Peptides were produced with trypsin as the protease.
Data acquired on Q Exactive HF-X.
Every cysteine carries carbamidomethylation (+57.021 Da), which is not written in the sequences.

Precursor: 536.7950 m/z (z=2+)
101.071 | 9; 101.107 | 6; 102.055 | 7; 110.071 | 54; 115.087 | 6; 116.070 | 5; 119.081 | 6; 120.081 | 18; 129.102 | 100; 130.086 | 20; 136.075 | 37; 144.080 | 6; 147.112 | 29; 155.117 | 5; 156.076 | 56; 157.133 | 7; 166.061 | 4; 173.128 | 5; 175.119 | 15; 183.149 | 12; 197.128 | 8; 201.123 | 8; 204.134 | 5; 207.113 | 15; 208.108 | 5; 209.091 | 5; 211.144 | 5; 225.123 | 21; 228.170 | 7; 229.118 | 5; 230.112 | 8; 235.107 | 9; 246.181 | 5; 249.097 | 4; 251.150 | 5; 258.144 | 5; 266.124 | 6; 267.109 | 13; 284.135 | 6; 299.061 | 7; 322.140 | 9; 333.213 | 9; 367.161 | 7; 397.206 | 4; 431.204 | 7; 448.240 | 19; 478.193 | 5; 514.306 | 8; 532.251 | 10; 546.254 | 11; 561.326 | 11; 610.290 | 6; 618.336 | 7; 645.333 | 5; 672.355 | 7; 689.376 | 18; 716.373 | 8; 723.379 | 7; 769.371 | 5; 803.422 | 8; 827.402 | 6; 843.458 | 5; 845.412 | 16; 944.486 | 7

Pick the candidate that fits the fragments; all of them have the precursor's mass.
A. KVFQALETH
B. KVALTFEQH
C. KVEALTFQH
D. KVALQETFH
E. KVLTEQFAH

KVEALTFQH, choice C. Matched b and y ions per candidate: 4 for A, 5 for B, 9 for C, 4 for D and 4 for E.

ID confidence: 99%
Peak annotations:
Imm-Q: 101.071
a1: 101.107
Imm-E: 102.055
Imm-H: 110.071
Imm-F: 120.081
y1: 156.076
b2-NH3: 211.144
b2: 228.170
y2-H2O: 266.124
y2-NH3: 267.109
y2: 284.135
y3: 431.204
y4: 532.251
y5: 645.333
y6: 716.373
y7-H2O: 827.402
y7: 845.412
y8: 944.486